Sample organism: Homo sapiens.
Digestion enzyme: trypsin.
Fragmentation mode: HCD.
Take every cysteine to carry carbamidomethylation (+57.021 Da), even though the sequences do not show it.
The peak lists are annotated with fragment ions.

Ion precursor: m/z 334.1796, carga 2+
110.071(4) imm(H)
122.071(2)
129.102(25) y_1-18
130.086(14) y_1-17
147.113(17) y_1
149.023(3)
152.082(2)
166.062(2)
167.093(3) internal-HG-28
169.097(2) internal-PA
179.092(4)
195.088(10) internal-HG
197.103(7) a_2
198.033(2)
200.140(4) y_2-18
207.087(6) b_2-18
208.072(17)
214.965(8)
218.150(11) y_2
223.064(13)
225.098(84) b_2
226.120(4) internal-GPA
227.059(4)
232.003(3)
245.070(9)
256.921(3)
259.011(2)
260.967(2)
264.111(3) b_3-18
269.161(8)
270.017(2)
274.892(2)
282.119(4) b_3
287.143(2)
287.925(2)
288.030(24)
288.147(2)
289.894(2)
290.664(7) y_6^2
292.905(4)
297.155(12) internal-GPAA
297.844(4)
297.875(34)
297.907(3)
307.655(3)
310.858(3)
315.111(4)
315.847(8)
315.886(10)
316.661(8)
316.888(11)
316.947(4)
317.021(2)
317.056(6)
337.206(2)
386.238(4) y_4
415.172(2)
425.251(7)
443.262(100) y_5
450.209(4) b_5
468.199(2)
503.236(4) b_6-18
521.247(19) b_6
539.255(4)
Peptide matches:
* SHGPAAK, very high, 98%
Modified residues: none
Precursor error: -0.4 ppm
Explained intensity: 59%
Bond coverage: 5 of 6
From protein: Zinc finger protein 576 (ZNF576, Q9H609)
Residues whose order the peaks leave open: P4-A5